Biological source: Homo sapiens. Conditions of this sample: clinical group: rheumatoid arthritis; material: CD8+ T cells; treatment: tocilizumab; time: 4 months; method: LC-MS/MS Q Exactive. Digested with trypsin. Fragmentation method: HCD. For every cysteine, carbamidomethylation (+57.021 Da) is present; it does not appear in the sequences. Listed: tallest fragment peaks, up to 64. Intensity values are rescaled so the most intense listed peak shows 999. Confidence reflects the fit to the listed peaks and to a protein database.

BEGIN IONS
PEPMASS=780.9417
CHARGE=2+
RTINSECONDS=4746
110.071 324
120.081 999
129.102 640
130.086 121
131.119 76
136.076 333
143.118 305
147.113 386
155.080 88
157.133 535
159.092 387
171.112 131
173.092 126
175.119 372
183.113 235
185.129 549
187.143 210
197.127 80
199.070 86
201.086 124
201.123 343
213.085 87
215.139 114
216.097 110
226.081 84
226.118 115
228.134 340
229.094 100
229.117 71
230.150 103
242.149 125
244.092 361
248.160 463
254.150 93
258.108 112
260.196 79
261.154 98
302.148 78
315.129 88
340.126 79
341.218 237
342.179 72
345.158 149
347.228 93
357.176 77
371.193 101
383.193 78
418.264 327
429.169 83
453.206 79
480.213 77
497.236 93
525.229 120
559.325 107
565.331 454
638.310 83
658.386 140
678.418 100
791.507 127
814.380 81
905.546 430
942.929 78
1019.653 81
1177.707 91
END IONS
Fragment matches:
147.113  y1
248.160  y2
347.228  y3
418.264  y4
565.331  y5
678.418  y6
791.507  y7
905.546  y8
185.129  b2
129.102  y1-H2O
130.086  y1-NH3
230.150  y2-H2O
525.229  b5-NH3
638.310  b6-NH3
157.133  a2
315.129  int. AEN
341.218  int. INL
342.179  int. NNI
429.169  int. AENN
120.081  imm. F
Rank 1: LAENNINLIFAVTK picked at isotope +1
Chance of being right: 90%
Runners-up: nothing close
Calculated mass: 1558.8719 Da
Cleavages seen: 9 of 13
Source protein: Integrin beta-5 (ITGB5, P18084)
Location: 326-339
Protein's organism: Homo sapiens